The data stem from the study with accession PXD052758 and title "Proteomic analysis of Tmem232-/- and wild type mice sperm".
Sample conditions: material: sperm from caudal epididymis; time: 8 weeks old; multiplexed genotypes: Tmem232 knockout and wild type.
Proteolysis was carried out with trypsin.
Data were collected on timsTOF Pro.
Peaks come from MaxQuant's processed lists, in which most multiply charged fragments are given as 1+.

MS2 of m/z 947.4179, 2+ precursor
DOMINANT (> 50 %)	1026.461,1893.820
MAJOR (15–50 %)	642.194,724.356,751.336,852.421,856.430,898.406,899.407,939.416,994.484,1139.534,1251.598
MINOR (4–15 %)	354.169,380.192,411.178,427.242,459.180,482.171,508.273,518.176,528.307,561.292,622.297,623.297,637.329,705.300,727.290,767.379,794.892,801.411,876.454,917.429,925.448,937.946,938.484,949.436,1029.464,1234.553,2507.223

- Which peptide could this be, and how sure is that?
  YGM(+15.99)NC(+57.02)LIQFEDFANR (prob. 0.99)

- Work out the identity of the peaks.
  1893.820 (p) | 1026.461 (y8) | 1139.534 (y9) | 751.336 (y6) | 898.406 (y7) | 642.194 (b5) | 482.171 (b4) | 622.297 (y5)

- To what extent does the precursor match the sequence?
  Theory gives m/z 947.4166; the error is then +1.4 ppm.

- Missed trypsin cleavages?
  No missed cleavages.

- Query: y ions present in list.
  y5, y6, y7, y8 and y9.